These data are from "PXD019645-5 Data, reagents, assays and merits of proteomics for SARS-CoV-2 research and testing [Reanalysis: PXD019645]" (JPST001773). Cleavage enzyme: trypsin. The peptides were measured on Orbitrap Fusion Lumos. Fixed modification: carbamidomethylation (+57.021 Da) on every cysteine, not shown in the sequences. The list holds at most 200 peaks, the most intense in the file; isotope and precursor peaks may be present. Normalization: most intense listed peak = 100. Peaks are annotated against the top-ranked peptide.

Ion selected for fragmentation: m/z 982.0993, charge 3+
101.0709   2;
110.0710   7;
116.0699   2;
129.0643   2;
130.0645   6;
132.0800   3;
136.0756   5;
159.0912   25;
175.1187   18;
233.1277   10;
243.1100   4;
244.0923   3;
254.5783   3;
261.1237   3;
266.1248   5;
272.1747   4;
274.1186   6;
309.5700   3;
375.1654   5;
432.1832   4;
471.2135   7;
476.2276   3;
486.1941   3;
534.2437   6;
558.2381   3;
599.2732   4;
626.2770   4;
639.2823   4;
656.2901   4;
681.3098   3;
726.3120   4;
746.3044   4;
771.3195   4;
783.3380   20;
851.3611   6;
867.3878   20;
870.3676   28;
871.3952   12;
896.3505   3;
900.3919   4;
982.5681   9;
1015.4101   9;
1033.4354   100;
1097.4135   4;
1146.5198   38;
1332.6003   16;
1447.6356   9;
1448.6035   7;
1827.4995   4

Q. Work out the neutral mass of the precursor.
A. The calculation (m/z − 1.00728) × 3 returns 2943.276 Da.

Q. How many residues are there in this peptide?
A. A total of 24 residues.

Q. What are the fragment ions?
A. 175.1187 (y1) | 476.2276 (y3) | 639.2823 (y4) | 726.3120 (y5) | 783.3380 (y6) | 870.3676 (y7) | 1033.4354 (y8) | 1146.5198 (y9) | 1332.6003 (y10) | 1447.6356 (y11) | 471.2135 (b3) | 599.2732 (b4) | 656.2901 (b5) | 867.3878 (b7) | 1015.4101 (y8-H2O) | 900.3919 (y15-H2O²⁺) | 129.0643 (GA internal) | 233.1277 (PY-CO internal) | 243.1100 (NGA internal) | 244.0923 (QD internal) | 261.1237 (PY internal) | 266.1248 (HQ internal) | 375.1654 (NPY internal) | 101.0709 (immonium Q) | 110.0710 (immonium H) | 136.0756 (immonium Y) | 159.0912 (immonium W)

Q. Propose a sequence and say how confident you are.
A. WFHQGPNPYNGAQDWIYSGSYWDR - 0.99